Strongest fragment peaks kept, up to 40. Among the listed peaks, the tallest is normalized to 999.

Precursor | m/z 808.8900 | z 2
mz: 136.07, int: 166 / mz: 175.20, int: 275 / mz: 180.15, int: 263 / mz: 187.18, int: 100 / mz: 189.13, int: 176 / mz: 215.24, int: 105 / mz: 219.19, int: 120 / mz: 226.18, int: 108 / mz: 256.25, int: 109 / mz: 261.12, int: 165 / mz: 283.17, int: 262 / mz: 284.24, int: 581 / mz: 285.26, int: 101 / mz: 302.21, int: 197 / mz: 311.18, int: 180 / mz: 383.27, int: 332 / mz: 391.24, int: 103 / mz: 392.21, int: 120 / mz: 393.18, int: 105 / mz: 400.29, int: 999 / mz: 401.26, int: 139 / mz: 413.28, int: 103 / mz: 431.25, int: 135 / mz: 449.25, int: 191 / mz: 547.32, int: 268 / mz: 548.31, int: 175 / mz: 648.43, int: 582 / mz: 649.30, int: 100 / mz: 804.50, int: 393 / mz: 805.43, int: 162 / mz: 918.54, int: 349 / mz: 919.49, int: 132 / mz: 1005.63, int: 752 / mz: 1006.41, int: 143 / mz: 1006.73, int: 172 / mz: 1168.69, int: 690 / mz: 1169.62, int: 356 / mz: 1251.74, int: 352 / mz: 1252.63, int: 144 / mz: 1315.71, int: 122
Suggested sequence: STIM[+15.9949]YSNGVTFPQR
Confidence: confident, 99%
Modifications: oxidation on M4
Molecular formula: C70H109N19O23S
Precursor error: -0.6 ppm
Intensity explained: 71%
Protein: Hexamerin 70c (Hex70c, A0A8U1C2Y4)
Residues: 299-312
Peptide ends: one end was not made by the enzyme
Stretches of unproven order: S1-T2, G8-V9, P12-Q13
Interpreted peaks: y3+ (400.29); y9+ (1005.63); y10+ (1168.69); y5+ (648.43); b3-H2O+ (284.24); y7+ (804.50); y10+ isotope (1169.62); y8+ (918.54); y3-NH3+ (383.27); y1+ (175.20); y4+ (547.32); b3+ (302.21); b4+ (449.25); b2+ (189.13); immonium Y (136.07); y7+ isotope (805.43); y3+ isotope (401.26); b4-H2O+ (431.25); y8+ isotope (919.49); y11+ (1315.71); y5+ isotope (649.30)

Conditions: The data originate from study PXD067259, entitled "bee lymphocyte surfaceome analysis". The analysed material came from Apis mellifera. Experimental condition: material: hemocytes; extract: cell-surface tryptic shaving peptides. Cleaved with trypsin. Peptides were fragmented with HCD and the spectra were recorded on Orbitrap Exploris 240. The fragment scans are low resolution (about ±0.5 m/z).